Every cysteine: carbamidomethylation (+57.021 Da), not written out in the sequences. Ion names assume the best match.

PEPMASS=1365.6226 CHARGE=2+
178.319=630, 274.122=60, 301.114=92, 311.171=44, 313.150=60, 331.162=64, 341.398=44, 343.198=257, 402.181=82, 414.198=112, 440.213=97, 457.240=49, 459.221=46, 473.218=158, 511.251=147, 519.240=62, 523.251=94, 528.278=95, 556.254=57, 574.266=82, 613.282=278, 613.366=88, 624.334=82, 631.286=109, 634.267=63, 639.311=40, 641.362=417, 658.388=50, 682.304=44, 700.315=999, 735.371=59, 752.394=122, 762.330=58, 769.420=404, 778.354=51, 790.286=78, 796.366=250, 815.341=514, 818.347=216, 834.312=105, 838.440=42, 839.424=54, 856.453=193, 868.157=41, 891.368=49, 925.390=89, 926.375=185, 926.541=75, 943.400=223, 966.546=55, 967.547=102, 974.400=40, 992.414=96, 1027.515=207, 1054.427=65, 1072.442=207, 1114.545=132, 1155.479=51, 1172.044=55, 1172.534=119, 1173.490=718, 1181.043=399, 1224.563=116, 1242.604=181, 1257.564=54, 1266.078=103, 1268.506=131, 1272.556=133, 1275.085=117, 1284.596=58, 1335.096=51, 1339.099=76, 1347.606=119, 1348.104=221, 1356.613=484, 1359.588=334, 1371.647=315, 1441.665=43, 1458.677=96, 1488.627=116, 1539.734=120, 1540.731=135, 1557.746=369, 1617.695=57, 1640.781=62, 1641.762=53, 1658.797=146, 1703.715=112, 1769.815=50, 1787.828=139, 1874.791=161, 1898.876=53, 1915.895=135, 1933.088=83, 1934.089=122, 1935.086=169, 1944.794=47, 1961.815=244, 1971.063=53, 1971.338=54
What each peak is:
613.282,y5
700.315,y6
815.341,y7
943.400,y8
1072.442,y9
1173.490,y10
1272.556,y11
1359.588,y12
1488.627,y13
1703.715,y15
1874.791,y17
1961.815,y18
343.198,b3
457.240,b4
528.278,b5
641.362,b6
769.420,b7
856.453,b8
1027.515,b10
1114.545,b11
1242.604,b12
1371.647,b13
1458.677,b14
1557.746,b15
1658.797,b16
1787.828,b17
1915.895,b18
1181.043,b22++
1224.563,b23++
1275.085,b24++
682.304,y6-H2O
925.390,y8-H2O
926.375,y8-NH3
1054.427,y9-H2O
1155.479,y10-H2O
1944.794,y18-NH3
440.213,b4-NH3
511.251,b5-NH3
624.334,b6-NH3
752.394,b7-NH3
838.440,b8-H2O
839.424,b8-NH3
1441.665,b14-NH3
1539.734,b15-H2O
1540.731,b15-NH3
1640.781,b16-H2O
1641.762,b16-NH3
1769.815,b17-H2O
1898.876,b18-NH3
1172.044,b22-H2O++
1172.534,b22-NH3++
1266.078,b24-H2O++
613.366,a6
1356.613,prec-H2O++
301.114,internal-DNA
313.150,internal-DSK-H2O
331.162,internal-DSK
414.198,internal-DNAL
459.221,internal-QDSK
Call: KVDNALQSGNSQESVTEQDSKDSTY - almost certain, 99%
Modifications: none | Molecular formula: C110H176N32O49 | Precursor error: +1.6 ppm | Bond coverage: 20 of 24 | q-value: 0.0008 | Order taken from the database: K1-D3, G9-N10, K21-D22

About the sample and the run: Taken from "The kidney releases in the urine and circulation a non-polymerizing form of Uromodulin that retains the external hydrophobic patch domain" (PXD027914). The specimen is from Homo sapiens. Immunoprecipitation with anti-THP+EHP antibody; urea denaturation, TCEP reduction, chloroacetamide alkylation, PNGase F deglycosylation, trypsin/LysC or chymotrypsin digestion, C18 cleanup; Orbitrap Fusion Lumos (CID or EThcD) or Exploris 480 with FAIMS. Conditions of this sample: method: Orbitrap Fusion Lumos, chymotrypsin digest, EThcD. Protease for the digest: chymotrypsin. Spectra were acquired by HCD fragmentation.